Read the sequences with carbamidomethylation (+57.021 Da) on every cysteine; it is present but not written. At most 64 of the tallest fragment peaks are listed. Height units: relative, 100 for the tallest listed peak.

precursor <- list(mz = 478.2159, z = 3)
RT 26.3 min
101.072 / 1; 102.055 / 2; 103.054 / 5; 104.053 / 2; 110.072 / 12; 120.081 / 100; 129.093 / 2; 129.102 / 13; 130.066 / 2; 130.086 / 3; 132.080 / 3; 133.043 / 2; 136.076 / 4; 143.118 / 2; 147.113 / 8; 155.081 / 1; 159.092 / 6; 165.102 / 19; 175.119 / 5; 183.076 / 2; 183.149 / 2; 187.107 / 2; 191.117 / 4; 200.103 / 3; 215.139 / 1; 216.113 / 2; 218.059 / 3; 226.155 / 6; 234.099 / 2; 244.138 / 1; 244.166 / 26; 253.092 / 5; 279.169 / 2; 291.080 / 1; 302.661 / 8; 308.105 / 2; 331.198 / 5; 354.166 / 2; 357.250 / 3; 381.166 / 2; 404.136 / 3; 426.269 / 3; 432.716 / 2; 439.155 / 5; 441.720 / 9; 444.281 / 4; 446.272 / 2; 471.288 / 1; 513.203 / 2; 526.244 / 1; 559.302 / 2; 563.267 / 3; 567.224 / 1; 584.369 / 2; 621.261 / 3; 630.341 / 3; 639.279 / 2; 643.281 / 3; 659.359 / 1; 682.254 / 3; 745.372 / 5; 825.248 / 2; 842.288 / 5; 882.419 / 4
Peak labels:
y1	147.113
y2	244.166
y3	331.198
y4	444.281
y5	559.302
y6	630.341
y7	745.372
y8	882.419
y8 2+	441.720
y10 2+	563.267
y11 2+	643.281
b2	308.105
y1-H2O	129.102
y1-NH3	130.086
y2-H2O	226.155
y4-H2O	426.269
y8-H2O 2+	432.716
y9-NH3 2+	526.244
CG internal	218.059
HD internal	253.092
GWH internal	381.166
CGW internal	404.136
HDAD internal	439.155
imm(H)	110.072
imm(F)	120.081
imm(C(cam))	133.043
imm(W)	159.092
Best match: FCGWHDADLSPK (prob. 99%)
Modified residues: only the fixed ones
Share of listed intensity explained: 70%
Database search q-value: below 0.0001
Measured neutral mass: 1431.626 Da

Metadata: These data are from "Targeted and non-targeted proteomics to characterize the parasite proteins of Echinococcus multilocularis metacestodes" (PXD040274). The origin of the sample is Echinococcus multilocularis. Recorded for this sample: material: metacestode vesicle tissue; method: nanoLC C18, Q Exactive, data-dependent label-free. Digestion enzyme: trypsin. MS2 fragmentation method: HCD.